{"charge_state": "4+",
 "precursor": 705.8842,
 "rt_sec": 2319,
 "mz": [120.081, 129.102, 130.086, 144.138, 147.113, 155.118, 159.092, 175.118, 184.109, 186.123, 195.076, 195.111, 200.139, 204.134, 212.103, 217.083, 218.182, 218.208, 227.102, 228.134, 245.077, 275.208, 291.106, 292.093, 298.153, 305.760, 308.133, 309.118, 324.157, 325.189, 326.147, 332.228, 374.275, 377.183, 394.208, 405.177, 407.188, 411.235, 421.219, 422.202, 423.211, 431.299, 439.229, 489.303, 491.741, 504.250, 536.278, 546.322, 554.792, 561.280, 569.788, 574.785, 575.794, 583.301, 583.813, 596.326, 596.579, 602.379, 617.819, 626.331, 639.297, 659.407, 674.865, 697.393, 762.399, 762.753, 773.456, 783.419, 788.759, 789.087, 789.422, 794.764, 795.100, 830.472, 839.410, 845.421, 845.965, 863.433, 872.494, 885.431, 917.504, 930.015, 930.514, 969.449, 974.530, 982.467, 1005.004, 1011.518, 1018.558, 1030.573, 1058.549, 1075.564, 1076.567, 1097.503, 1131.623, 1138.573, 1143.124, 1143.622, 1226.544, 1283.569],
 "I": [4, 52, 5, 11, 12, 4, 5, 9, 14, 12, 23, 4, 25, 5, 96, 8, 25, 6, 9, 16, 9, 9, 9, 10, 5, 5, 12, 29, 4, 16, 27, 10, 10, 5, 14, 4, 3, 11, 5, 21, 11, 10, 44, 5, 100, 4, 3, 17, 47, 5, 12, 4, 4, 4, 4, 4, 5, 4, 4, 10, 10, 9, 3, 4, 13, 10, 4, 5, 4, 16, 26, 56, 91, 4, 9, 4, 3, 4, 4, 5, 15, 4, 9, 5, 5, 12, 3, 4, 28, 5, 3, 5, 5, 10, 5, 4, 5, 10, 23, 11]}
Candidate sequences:
- NPNLPPETVDSLK(cam)NILTSNNIDVKK, possible
- NPNLPPETVD(cam)SLKNILTSNNIDVKK, unlikely
- NPNLPPETVDSLKNILTSNNIDVK(cam)K, unlikely
The site of the modification is ambiguous.
Assigned peaks for the first candidate: y1-H2O at 129.102, y1-NH3 at 130.086, y1 at 147.113, a2 at 184.109, b2-NH3 at 195.076, b2 at 212.103, y2 at 275.208, a3 at 298.153, b3-H2O at 308.133, b3-NH3 at 309.118, PPE internal at 324.157, PNL internal at 325.189, b3 at 326.147, y3 at 374.275, a4 at 411.235, b4-H2O at 421.219, b4-NH3 at 422.202, b4 at 439.229, y4 at 489.303, b5 at 536.278, y5 at 602.379, PPETVD internal at 639.297, y21+++ at 794.764, y21+++ M+1 at 795.100, y7 at 830.472, b8-H2O at 845.421, b8 at 863.433, y15++ at 872.494, y8 at 917.504, y16++ at 930.015, y16++ M+1 at 930.514, y9 at 1018.558, y10 at 1131.623, y20++ at 1143.124, y20++ M+1 at 1143.622

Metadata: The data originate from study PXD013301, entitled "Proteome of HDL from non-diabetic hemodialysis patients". Organism: Homo sapiens. The sample: material: HDL from plasma; clinical group: healthy control (potential kidney donor). The enzyme used for digestion was trypsin. MS used: Q Exactive.